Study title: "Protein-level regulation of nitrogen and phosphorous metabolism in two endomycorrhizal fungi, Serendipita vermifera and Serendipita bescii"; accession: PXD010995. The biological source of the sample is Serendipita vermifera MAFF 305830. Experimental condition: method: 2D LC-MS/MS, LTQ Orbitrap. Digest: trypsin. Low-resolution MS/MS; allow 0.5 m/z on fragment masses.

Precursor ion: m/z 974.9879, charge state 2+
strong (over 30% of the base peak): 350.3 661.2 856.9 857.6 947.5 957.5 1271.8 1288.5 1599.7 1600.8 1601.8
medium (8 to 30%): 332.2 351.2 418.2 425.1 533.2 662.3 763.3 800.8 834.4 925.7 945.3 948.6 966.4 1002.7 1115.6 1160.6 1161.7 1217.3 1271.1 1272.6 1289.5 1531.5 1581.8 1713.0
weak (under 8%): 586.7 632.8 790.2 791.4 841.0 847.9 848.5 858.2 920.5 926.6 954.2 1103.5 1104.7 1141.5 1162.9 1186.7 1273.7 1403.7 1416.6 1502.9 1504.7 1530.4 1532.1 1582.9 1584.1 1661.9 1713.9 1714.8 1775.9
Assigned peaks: 418.2 y3+; 533.2 y4+; 662.3 y5+; 763.3 y6+; 834.4 y7+; 947.5 y8+; 1103.5 y10+; 1160.6 y11+; 1288.5 y12+; 1403.7 y13+; 1599.7 y15+; 800.8 y15++; 1713.0 y16+; 856.9 y16++; 925.7 y17++; 350.3 b3+; 661.2 b6+; 1115.6 b11+; 1186.7 b12+; 1581.8 y15-H2O+; 791.4 y15-H2O++; 847.9 y16-H2O++; 332.2 b3-H2O+; 351.2 b3+ isotope; 948.6 y8+ isotope; 1161.7 y11+ isotope; 1289.5 y12+ isotope; 1582.9 y15-H2O+ isotope; 1600.8 y15+ isotope; 1713.9 y16+ isotope
What it could be: {"VHLPVDQGGVLATEN(deam)Q(deam)NR": 0.55, "VHLPVDQGGVLATEN(deam)QN(deam)R": 0.35}
Too few site-determining ions to place the modification firmly.
Protein match: chitin deacetylase (M408DRAFT_16846, A0A0C3B5V2)
Protein positions: 249-266
Organism: Serendipita vermifera